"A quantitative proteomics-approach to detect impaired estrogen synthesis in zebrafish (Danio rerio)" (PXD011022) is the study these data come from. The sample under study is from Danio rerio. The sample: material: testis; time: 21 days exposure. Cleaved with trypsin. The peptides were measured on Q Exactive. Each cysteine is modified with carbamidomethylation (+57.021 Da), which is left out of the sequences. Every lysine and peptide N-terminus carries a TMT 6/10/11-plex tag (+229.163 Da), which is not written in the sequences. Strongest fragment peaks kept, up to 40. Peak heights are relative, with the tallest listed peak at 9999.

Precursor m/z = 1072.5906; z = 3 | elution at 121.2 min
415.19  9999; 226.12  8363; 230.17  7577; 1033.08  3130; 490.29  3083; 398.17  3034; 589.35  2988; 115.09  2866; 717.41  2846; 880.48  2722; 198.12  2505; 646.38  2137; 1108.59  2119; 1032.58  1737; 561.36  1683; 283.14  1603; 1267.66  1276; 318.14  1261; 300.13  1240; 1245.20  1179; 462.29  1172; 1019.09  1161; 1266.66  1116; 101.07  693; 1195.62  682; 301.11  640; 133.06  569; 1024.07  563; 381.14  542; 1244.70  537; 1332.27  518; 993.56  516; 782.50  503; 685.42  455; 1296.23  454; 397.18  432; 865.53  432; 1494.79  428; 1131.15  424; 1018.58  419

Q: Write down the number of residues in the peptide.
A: 26 residues long.

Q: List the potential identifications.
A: PYVGAYLDSAINNVKPVLDTVLPQGN
Probability: 99%

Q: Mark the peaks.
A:
| m/z | ion |
|---|---|
| 101.07 | Q immonium |
| 133.06 | y1 |
| 198.12 | internal-PQ-CO |
| 226.12 | internal-PQ |
| 230.17 | tag ion |
| 283.14 | internal-PQG |
| 300.13 | y3-H2O |
| 301.11 | y3-NH3 |
| 318.14 | y3 |
| 397.18 | y4-H2O |
| 398.17 | y4-NH3 |
| 415.19 | y4 |
| 462.29 | a2 |
| 490.29 | b2 |
| 561.36 | a3 |
| 589.35 | b3 |
| 646.38 | b4 |
| 685.42 | internal-NNVK |
| 717.41 | b5 |
| 880.48 | b6 |
| 993.56 | b7 |
| 1024.07 | b15-NH3²⁺ |
| 1032.58 | b15²⁺ |
| 1033.08 | b15²⁺ 13C |
| 1108.59 | b8 |
| 1195.62 | b9 |
| 1244.70 | b19²⁺ |
| 1245.20 | b19²⁺ 13C |
| 1266.66 | b10 |
| 1267.66 | b10 13C |

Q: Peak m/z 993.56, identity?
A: Ion: b7. m/z: 993.56. Corresponds to the first 7 residues (PYVGAYL), charge 1+.

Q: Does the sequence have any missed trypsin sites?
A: None were missed.

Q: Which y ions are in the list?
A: y1, y3 and y4.

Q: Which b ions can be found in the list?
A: b2, b3, b4, b5, b6, b7, b8, b9, b10, b15 and b19.